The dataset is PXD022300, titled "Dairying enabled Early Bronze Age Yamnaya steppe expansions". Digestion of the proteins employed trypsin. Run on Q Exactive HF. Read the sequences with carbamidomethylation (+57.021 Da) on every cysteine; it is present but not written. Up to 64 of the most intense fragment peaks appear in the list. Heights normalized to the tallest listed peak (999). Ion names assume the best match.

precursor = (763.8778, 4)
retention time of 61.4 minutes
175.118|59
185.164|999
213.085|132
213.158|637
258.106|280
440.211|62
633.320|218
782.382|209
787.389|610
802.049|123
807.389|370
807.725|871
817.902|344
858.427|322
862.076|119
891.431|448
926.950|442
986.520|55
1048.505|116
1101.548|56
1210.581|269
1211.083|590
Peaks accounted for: 185.164 a2+ | 807.725 y21+++ 13C | 213.158 b2+ | 787.389 y6+ | 1211.083 y21++ 13C | 891.431 y15++ | 926.950 y16++ | 807.389 y21+++ | 817.902 y14++ | 858.427 y7+ | 258.106 int. ADA | 1210.581 y21++ | 633.320 b6+ | 782.382 y13++ | 213.085 int. PD | 440.211 int. PDLN | 175.118 y1+ | 1101.548 y9+ | 986.520 y8+
Peptide: VLADAYPDLNQAFAFDSIDKAPEEKER
Probability correct: 0.90
Lower-ranked matches: none
PTMs: none
Formula: C136H206N34O46
Theoretical neutral mass: 3051.4825 Da
Bond coverage: 11 of 26
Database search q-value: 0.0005
Measured neutral mass: 3051.482 Da